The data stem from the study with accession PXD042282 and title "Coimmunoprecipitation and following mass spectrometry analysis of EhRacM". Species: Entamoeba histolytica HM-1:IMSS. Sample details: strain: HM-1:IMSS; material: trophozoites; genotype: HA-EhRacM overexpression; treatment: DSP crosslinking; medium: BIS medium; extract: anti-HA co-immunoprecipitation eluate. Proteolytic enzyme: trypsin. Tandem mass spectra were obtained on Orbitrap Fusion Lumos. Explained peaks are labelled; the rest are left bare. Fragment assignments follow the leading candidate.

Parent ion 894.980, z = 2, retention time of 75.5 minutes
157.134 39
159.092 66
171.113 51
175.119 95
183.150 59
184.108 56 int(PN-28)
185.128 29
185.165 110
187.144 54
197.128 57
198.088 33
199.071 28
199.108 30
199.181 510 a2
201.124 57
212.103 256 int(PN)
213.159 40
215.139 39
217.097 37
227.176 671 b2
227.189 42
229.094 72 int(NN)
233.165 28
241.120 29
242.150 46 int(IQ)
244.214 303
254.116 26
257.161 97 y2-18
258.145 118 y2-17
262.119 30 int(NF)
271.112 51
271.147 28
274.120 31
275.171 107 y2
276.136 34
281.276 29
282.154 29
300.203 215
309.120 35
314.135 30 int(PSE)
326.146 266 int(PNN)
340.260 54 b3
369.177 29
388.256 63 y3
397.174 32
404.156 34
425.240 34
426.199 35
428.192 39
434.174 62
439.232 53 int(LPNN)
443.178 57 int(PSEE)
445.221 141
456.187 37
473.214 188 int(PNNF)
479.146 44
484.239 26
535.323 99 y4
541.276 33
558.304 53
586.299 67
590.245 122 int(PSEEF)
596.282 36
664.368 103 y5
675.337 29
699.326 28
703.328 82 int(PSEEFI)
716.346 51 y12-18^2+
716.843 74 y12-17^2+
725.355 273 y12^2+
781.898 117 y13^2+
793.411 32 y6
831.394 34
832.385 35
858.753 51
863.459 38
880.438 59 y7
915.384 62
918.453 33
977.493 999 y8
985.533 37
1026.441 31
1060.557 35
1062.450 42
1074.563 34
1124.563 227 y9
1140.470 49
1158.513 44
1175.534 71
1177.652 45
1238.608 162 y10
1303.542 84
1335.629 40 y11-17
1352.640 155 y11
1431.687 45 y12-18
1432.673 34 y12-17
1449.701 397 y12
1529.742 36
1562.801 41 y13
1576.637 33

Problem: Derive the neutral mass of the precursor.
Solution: Multiplying (m/z − 1.00728) by 2 gives a neutral mass of 1787.945 Da.

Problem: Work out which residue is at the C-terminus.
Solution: K (lysine).

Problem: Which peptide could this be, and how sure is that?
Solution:
1. LILPNNFPSEEFIQK: 99%

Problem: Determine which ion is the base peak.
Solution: The identity of the m/z 977.493 peak is y8: the last 8 residues (PSEEFIQK), charge 1+.